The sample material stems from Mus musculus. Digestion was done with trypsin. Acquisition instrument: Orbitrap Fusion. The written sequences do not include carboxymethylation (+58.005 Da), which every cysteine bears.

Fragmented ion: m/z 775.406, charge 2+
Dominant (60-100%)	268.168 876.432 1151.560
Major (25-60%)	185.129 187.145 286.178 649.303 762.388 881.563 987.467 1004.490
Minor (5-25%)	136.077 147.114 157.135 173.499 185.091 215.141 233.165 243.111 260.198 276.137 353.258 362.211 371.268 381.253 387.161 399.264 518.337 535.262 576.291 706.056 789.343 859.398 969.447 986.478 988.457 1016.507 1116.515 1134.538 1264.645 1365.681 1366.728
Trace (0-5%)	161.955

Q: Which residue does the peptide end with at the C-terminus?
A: It is lysine (K).

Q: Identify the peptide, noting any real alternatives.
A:
1) ALTLFQNINNCLK (confidence 99%)

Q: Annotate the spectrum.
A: {"y1": 147.114, "a2": 157.135, "b2": 185.129, "int LT-CO": 187.145, "int LT": 215.141, "int QN": 243.111, "y2": 260.198, "b3-H2O": 268.168, "int FQ": 276.137, "b3": 286.178, "int TLF": 362.211, "a4": 371.268, "b4-H2O": 381.253, "b4": 399.264, "y4": 535.262, "y5": 649.303, "y6": 762.388, "y7-NH3": 859.398, "y7": 876.432, "y8-NH3": 987.467, "y8": 1004.490, "y9-NH3": 1134.538, "y9": 1151.560, "y10": 1264.645, "y11": 1365.681}

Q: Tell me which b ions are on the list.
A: b2, b3 and b4.

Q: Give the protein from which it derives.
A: Armadillo repeat-containing protein 10 (Armc10, Q9D0L7), residues 243 to 255.

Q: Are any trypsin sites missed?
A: No.